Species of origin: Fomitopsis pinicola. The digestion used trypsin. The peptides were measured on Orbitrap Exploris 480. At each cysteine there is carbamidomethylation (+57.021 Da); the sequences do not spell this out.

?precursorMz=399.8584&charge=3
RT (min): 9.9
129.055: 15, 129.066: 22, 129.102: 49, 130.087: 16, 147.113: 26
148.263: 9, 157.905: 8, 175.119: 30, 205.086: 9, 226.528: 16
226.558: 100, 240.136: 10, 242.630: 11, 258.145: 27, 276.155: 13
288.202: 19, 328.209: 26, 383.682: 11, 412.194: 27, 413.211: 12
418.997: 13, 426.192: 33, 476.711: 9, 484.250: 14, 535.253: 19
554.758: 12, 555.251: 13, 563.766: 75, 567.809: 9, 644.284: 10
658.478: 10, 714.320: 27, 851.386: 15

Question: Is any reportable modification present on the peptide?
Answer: No modification to report.

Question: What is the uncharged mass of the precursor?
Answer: Neutral mass: 1196.553 Da; formula: (m/z − 1.00728) × 3.

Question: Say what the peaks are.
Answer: [(147.113, "y1"), (276.155, "y2"), (413.211, "y3"), (484.250, "y4"), (242.630, "y4²⁺"), (535.253, "y9²⁺"), (563.766, "y10²⁺"), (129.066, "b2"), (714.320, "b7"), (129.102, "y1-H2O"), (130.087, "y1-NH3"), (258.145, "y2-H2O"), (554.758, "y10-H2O²⁺"), (555.251, "y10-NH3²⁺")]

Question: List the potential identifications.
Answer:
* AGGDRQEAHEK | firm, 99%

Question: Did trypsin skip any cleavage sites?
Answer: Uncut after R5; total 1.

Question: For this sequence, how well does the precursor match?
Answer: With a calculated m/z of 399.8584, the error comes to 0.0 ppm.

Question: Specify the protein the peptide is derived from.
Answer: Adenylosuccinate lyase (DAEQUDRAFT_759559, A0A165M160, Daedalea quercina), residues 388 to 398; the same sequence is also encoded elsewhere (other genes: 1).